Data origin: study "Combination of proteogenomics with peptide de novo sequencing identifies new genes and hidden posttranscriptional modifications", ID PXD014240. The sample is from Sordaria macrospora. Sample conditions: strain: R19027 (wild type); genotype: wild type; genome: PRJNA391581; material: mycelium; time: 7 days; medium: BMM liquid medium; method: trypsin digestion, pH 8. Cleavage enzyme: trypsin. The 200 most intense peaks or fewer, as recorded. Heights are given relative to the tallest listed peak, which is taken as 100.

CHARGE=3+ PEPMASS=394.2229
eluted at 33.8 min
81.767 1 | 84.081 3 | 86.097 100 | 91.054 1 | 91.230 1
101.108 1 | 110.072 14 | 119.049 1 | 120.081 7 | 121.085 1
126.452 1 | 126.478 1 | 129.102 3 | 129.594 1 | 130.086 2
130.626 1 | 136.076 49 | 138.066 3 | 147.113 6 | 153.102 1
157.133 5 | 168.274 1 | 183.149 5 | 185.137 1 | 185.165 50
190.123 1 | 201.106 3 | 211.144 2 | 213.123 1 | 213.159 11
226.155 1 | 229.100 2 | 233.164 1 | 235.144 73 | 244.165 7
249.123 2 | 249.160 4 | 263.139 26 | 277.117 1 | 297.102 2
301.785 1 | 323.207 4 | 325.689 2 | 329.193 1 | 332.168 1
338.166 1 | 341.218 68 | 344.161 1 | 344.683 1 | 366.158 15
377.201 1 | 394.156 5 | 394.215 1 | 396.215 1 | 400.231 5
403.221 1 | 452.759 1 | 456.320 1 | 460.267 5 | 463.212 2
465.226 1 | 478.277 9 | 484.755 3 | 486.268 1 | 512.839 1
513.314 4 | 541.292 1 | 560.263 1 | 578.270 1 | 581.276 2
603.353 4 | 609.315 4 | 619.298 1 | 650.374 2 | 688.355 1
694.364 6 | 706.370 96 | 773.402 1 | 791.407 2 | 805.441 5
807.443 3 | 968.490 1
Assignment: IVYVPMHPPK - almost certain
Mods: none
Calculated monoisotopic mass: 1179.6474 Da
Precursor mass error: -0.5 ppm
Intensity explained: 86%
Bonds covered: 8 of 9
From protein: Aminotransferase class I/classII large domain-containing protein (SMACR_04085, A0A8S8ZGY7)
Protein positions: 185-194
Taxon: Sordaria macrospora
Measured neutral mass: 1179.647 Da
Residues whose order the peaks leave open: I1-V2
Identified fragments: 86.10 is imm(L/I), 706.37 is y6, 235.14 is int. VY-CO, 341.22 is y3, 185.17 is a2, 136.08 is imm(Y), 263.14 is int. VY, 366.16 is int. PMH, 110.07 is imm(H), 213.16 is b2, 478.28 is y4, 244.17 is y2, 147.11 is y1, 805.44 is y7, 460.27 is y4-H2O, 323.21 is y3-H2O, 609.32 is y5, 201.11 is int. PM-CO, 84.08 is imm(K-NH3), 484.76 is y8^2, 129.10 is y1-H2O, 463.21 is int. PMHP, 130.09 is y1-NH3, 229.10 is int. PM, 226.16 is y2-H2O, 403.22 is y7^2, 465.23 is int. VPMH, 332.17 is int. HPP, 560.26 is int. PMHPP, 101.11 is imm(K)
Probably mixed in: VIGNFHIAPGR, 3+, precursor 394.22. Ions: 329.19 is y3, 400.23 is y4, 513.31 is y5, 650.37 is y6